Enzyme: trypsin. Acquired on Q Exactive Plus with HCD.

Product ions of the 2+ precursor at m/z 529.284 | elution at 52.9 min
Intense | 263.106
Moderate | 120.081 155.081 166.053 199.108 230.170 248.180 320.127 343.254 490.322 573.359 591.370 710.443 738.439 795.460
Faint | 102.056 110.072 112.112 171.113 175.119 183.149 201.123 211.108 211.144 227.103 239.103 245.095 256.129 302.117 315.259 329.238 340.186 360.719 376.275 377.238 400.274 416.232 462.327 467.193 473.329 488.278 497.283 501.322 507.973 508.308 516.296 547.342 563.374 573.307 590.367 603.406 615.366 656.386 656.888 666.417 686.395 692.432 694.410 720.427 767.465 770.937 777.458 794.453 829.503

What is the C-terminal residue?
Methionine, i.e. M.

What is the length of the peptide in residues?
Residue count: 7.

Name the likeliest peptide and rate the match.
(+229.16)-LFTFGPM(+15.99) [0.99]

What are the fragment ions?
263.106 = y2 | 795.460 = b5 | 591.370 = b3 | 320.127 = y3 | 166.053 = y1 | 199.108 = y2-CH4SO | 490.322 = b2 | 120.081 = imm. F | 343.254 = b1 | 155.081 = internal GP | 230.170 = tag ion | 738.439 = b4 | 710.443 = a4 | 573.359 = b3-H2O | 315.259 = a1 | 720.427 = b4-H2O | 256.129 = y3-CH4SO | 563.374 = a3 | 462.327 = a2 | 245.095 = y2-H2O | 767.465 = a5 | 497.283 = precursor-CH4SO²⁺ | 467.193 = y4 | 302.117 = y3-H2O | 102.056 = y1-CH4SO

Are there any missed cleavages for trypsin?
Count: 0.